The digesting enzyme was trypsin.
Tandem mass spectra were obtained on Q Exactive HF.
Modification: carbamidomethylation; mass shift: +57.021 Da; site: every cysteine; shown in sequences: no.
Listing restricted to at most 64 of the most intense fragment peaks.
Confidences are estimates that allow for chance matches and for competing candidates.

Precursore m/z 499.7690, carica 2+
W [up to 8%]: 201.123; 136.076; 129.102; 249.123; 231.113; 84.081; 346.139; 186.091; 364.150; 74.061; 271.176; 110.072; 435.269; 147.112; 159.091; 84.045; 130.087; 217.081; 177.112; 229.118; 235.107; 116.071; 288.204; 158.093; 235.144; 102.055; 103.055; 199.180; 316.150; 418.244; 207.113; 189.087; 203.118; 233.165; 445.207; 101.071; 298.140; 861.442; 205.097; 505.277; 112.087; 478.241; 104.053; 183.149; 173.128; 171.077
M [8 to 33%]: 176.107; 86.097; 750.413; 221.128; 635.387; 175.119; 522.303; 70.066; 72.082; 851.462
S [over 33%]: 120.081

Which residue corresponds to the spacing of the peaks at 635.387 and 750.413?
The residue matching the gap of 115.026 is aspartate (D), residue mass 115.027.

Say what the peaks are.
y1 +R at 175.119, y2 +I at 288.204, y3 +F at 435.269, y4 +S at 522.303, y5 +L at 635.387, y6 +D at 750.413, y7 +T at 851.462, b2 +FT at 249.123, b3 +D at 364.150, y1-17 at 158.093, y2-17 at 271.176, y3-17 at 418.244, y4-17 at 505.277, b2-18 at 231.113, b3-18 at 346.139, a2 at 221.128, internal LS-28 at 173.128, internal TD-28 at 189.087, internal LS at 201.123, internal SF-28 at 207.113, internal TD at 217.081, internal DL at 229.118, internal SF at 235.107, internal DLS-18 at 298.140, internal DLS at 316.150, imm. T at 74.061, imm. L/I at 86.097, imm. R-17 at 112.087, imm. F at 120.081

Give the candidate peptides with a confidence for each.
1. FTDLSFIR [99%]

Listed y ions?
y1, y2, y3, y4, y5, y6 and y7.

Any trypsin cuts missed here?
There are none.

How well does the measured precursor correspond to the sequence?
The error is +0.2 ppm relative to the theoretical m/z of 499.7689.